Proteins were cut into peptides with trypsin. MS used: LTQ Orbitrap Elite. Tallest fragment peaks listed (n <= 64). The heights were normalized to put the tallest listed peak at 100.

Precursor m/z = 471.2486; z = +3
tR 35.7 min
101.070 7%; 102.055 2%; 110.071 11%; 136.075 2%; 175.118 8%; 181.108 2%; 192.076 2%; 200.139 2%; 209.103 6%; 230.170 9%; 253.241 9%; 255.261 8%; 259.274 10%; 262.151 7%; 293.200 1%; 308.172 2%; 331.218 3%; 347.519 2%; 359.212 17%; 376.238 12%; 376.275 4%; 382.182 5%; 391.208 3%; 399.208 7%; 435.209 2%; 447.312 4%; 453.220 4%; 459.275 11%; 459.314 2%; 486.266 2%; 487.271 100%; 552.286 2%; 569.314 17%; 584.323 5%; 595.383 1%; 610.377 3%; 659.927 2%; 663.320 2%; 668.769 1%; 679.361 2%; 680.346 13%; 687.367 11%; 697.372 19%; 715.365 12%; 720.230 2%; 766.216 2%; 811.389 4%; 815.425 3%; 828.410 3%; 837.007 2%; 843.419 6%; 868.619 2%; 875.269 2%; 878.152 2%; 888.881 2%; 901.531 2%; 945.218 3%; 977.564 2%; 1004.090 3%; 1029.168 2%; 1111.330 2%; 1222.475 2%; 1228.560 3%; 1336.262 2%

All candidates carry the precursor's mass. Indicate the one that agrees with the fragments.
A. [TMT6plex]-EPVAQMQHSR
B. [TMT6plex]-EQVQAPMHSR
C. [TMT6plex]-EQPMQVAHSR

C fits best.

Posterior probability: 99%
Ion assignments:
  101.070 Q immonium
  102.055 E immonium
  110.071 H immonium
  175.118 y_1
  181.108 internal AH-CO
  209.103 internal AH
  230.170 cleaved tag
  262.151 y_2
  308.172 internal VAH
  331.218 a_1
  359.212 b_1
  382.182 y_3-NH3
  399.208 y_3
  453.220 y_4-NH3
  459.275 a_2
  487.271 b_2
  552.286 y_5-NH3
  569.314 y_5
  584.323 b_3
  679.361 y_6-H2O
  680.346 y_6-NH3
  687.367 a_4
  697.372 y_6
  715.365 b_4
  811.389 y_7-NH3
  815.425 a_5
  828.410 y_7
  843.419 b_5